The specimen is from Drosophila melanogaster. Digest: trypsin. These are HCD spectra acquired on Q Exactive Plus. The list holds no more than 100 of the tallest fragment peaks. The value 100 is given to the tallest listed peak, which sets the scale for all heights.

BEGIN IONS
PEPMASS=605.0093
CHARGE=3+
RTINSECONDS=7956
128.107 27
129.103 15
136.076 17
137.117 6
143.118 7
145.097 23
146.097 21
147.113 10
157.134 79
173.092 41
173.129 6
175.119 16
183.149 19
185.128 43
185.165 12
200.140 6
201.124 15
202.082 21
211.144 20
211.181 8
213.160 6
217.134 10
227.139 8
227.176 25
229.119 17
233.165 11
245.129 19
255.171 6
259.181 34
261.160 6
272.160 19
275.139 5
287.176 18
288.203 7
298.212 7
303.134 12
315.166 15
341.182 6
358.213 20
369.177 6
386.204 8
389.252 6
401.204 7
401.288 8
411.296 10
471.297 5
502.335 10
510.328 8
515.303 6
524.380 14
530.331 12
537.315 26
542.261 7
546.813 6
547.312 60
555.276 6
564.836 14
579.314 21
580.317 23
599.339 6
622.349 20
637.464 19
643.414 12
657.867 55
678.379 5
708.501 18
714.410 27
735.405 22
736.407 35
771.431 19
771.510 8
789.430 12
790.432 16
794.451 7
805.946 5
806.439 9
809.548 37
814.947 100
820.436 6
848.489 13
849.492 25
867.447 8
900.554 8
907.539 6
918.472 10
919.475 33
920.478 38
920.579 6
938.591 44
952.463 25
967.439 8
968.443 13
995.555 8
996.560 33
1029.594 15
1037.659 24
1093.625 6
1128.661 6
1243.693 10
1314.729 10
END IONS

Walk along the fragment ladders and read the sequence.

Converting the precursor at m/z 605.0093 (3+) to neutral mass gives 1812.006 Da.

y ions: C-terminus first, starting mass water plus a proton (19.018):
y1 175.119: +156.101 = R
y2 288.203: +113.084 = L/I
y3 401.288: +113.085 = L/I
y4 530.331: +129.043 = E
y5 643.414: +113.083 = L/I
y6 771.510: +128.096 = K
y7 900.554: +129.044 = E
y8 1029.594: +129.040 = E
y9 1128.661: +99.067 = V
y10 1243.693: +115.032 = D
y11 1314.729: +71.036 = A
How far from the last y ion to MH+? 498.28 = a gap of unknown composition

b ions read from the N-terminal end; the starting point is a proton (1.007):
b2 185.128: +184.121 = a mass that would fit A + L/I
b3 272.160: +87.032 = S
b4 386.204: +114.044 = N

Between the cleavages of b 386.204 and y 1314.729, by the precursor mass: 113.09 = L/I

From these steps alone: <gap 184.121>SNLADVEEKLELLR. Any L could be I.

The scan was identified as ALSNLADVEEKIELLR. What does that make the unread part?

AL accounts for the 184.121 gap (calc. 184.121).
The peptide's calculated mass is 1811.999 Da.

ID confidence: 99%
Labelled peaks: 157.134 [a(2)] | 175.119 [y(1)] | 185.128 [b(2)] | 272.160 [b(3)] | 288.203 [y(2)] | 315.166 [internal-LSN] | 369.177 [b(4)-NH3] | 386.204 [b(4)] | 401.288 [y(3)] | 515.303 [y(8)++] | 530.331 [y(4)] | 564.836 [y(9)++] | 622.349 [y(10)++] | 643.414 [y(5)] | 657.867 [y(11)++] | 714.410 [y(12)++] | 771.431 [y(13)++] | 771.510 [y(6)] | 805.946 [y(14)-H2O++] | 806.439 [y(14)-NH3++] | 814.947 [y(14)++] | 900.554 [y(7)] | 1029.594 [y(8)] | 1128.661 [y(9)] | 1243.693 [y(10)] | 1314.729 [y(11)]